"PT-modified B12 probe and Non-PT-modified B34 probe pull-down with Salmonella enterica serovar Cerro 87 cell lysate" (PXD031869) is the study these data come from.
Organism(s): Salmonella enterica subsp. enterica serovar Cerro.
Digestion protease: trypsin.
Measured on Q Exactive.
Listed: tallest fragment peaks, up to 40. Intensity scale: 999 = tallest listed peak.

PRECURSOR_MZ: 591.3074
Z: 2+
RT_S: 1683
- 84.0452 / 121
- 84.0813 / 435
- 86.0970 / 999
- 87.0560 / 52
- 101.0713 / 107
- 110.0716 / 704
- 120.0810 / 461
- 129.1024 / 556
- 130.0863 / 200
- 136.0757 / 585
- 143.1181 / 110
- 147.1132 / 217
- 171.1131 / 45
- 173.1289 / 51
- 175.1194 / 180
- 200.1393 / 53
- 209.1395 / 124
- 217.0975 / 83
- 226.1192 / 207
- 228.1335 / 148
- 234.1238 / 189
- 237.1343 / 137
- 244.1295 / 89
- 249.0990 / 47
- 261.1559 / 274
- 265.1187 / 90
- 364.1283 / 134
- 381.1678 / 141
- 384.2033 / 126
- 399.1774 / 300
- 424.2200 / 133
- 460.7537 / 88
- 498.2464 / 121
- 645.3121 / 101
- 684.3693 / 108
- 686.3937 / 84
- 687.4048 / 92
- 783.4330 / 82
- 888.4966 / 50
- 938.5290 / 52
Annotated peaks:
147.11 → y(1) +K
261.16 → y(2) +N
424.22 → y(3) +Y
684.37 → y(5) +FI
783.43 → y(6) +V
460.75 → y(7)^2+ +H
399.18 → b(3) +NFH
498.25 → b(4) +V
645.31 → b(5) +F
129.10 → y(1)-H2O
130.09 → y(1)-NH3
244.13 → y(2)-NH3
381.17 → b(3)-H2O
87.06 → a(1)
234.12 → a(2)
209.14 → HV-CO internal
237.13 → HV internal
384.20 → FHV internal
84.08 → Imm-K-NH3
86.10 → Imm-L/I
110.07 → Imm-H
120.08 → Imm-F
136.08 → Imm-Y
First choice: NFHVFIYNK (prob. 99%)
Chemical formula: C58H80N14O13; Theoretical neutral mass: 1180.6029 Da; Precursor mass error: -2.3 ppm; Matched intensity: 79%; Bonds covered: 7 of 8; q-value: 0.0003; Measured neutral mass: 1180.600 Da; Residues whose order the peaks leave open: N1-F2